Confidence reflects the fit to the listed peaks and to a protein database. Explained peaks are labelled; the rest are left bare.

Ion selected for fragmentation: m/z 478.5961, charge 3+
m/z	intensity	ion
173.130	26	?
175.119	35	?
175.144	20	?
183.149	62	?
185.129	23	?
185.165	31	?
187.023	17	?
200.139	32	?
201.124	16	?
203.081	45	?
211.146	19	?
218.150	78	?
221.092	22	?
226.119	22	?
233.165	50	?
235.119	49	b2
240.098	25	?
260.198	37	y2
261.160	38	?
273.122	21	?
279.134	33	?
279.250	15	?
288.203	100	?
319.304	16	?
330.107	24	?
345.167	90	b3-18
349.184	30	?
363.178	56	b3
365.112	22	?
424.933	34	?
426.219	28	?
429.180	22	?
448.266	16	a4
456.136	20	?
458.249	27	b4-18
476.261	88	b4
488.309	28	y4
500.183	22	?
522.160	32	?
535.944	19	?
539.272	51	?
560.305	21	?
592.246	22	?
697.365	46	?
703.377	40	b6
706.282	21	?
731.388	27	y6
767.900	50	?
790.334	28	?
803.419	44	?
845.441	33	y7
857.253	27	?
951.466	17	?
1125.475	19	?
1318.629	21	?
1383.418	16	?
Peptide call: HPQILNNEDILK (99%)
PTMs: none
Formula: C63H104N18O20
Cleavages seen: 7 of 11
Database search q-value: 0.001
Neutral mass: 1432.766 Da
Stretches of unproven order: H1-P2, N7-E8, D9-I10, L11-K12

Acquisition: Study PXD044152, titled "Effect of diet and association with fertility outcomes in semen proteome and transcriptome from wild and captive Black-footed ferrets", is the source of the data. The sample under study is from Mustela nigripes. Semen pellets lysed in RIPA buffer with protease/phosphatase inhibitors; S-Trap tryptic digestion; C18 nanoLC (60 min) on Orbitrap Exploris 480, data-dependent top-30 HCD acquisition; label-free quantification with MSFragger/IonQuant. Recorded for this sample: material: semen (pooled by diet group); method: C18 nanoLC 60 min, Orbitrap Exploris 480, data-dependent acquisition. The digest was prepared with trypsin.